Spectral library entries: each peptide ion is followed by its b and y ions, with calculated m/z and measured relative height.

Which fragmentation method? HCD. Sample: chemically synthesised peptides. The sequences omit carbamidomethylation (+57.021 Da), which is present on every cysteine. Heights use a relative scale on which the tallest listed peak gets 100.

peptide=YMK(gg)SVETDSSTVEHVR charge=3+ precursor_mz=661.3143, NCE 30
175.119;35 y1
206.127;12 y3++
274.187;19 y2
295.111;19 b2
320.182;17 y5++
370.706;21 y6++
411.246;60 y3
414.222;15 y7++
457.738;30 y8++
534.737;6 b8++
537.249;61 b3
540.289;100 y4
565.775;19 y10++
624.281;14 b4
630.297;32 y11++
639.357;80 y5
679.831;23 y12++
723.349;64 b5
740.405;84 y6
827.437;69 y7
844.416;83 y14++
852.392;18 b6
909.936;10 y15++
914.469;69 y8
1029.496;46 y9
1130.544;36 y10
1155.499;7 b9
1259.586;21 y11
1445.687;7 y13

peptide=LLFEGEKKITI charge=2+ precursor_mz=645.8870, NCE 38
132.102;19 y1
227.175;100 b2
233.150;45 y2
374.244;13 b3
394.747;8 y7++
459.269;5 y8++
474.329;26 y4
503.286;3 b4
532.803;20 y9++
589.345;5 y10++
602.424;17 y5
731.466;3 y6
788.488;23 y7
917.530;12 y8
945.540;18 b8
1058.625;5 b9
1064.599;16 y9
1177.683;4 y10

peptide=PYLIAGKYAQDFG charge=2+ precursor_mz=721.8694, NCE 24
223.108;15 y2
261.123;87 b2
338.135;8 y3
374.207;100 b3
466.193;7 y4
487.292;34 b4
489.276;1 b9++
537.230;4 y5
553.306;5 b10++
558.329;28 b5
610.819;47 b11++
615.350;4 b6
684.353;24 b12++
700.294;5 y6
743.445;6 b7
828.389;4 y7
885.410;42 y8
906.508;5 b8
956.447;62 y9
977.545;8 b9
1069.531;36 y10
1105.604;12 b10
1182.615;35 y11
1220.631;11 b11
1345.679;5 y12

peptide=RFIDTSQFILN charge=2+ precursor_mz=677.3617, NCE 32
133.061;30 y1
246.145;31 y2
360.687;3 b6++
417.261;3 b3
424.717;3 b7++
498.251;7 b8++
532.288;14 b4
633.336;8 b5
634.356;3 y5
720.367;7 b6
848.426;78 b7
995.495;100 b8
1108.579;57 b9
1221.663;10 b10

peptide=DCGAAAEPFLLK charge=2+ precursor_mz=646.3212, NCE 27
147.113;12 y1
260.197;16 y2
276.065;79 b2
333.086;96 b3
373.281;11 y3
404.123;51 b4
475.161;28 b5
520.349;2 y4
546.198;11 b6
588.808;6 y11++
617.402;71 y5
675.240;6 b7
746.445;27 y6
817.482;72 y7
888.519;95 y8
959.556;23 y9
1016.578;100 y10
1032.446;2 b10
1145.530;1 b11

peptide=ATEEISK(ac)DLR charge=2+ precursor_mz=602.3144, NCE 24
173.092;20 b2
175.119;11 y1
288.203;18 y2
302.135;9 b3
330.687;3 y5++
387.229;3 y6++
403.230;15 y3
431.177;30 b4
516.272;24 y8++
544.261;11 b5
566.796;8 y9++
573.336;17 y4
660.367;100 y5
773.452;49 y6
902.494;44 y7
1029.510;3 b9
1031.537;37 y8

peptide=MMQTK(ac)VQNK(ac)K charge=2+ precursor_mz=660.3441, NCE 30
147.113;16 y1
263.088;32 b2
317.218;26 y2
391.147;27 b3
414.751;4 y6++
431.261;44 y3
465.274;5 y7++
492.194;9 b4
529.304;17 y8++
559.320;60 y4
594.824;11 y9++
658.388;86 y5
662.300;10 b5
761.368;7 b6
828.494;54 y6
929.541;100 y7
1003.470;1 b8
1057.600;47 y8
1173.575;3 b9
1188.641;10 y9

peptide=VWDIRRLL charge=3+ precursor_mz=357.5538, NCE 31
132.102;2 y1
279.198;33 y4++
286.155;2 b2
335.740;100 y5++
393.253;18 y6++
401.287;2 y3
486.293;95 y7++

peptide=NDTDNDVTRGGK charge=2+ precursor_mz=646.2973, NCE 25
147.113;11 y1
204.134;3 y2
230.077;26 b2
261.156;11 y3
331.125;8 b3
417.257;5 y4
423.725;8 y8++
446.152;18 b4
481.239;5 y9++
518.305;15 y5
531.762;100 y10++
560.195;3 b5
573.245;2 b11++
589.276;32 y11++
617.373;26 y6
675.222;14 b6
732.400;12 y7
774.290;3 b7
846.443;31 y8
961.470;23 y9
1031.439;8 b9
1062.517;18 y10
1088.460;3 b10
1145.482;6 b11

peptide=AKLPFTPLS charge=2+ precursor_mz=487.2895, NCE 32
106.050;48 y1
200.139;63 b2
219.134;16 y2
313.223;44 b3
316.187;100 y3
329.700;4 b6++
378.226;23 b7++
410.276;16 b4
417.234;25 y4
557.345;16 b5
658.392;94 b6
661.356;15 y6
755.445;8 b7
774.440;19 y7
868.529;11 b8
902.535;4 y8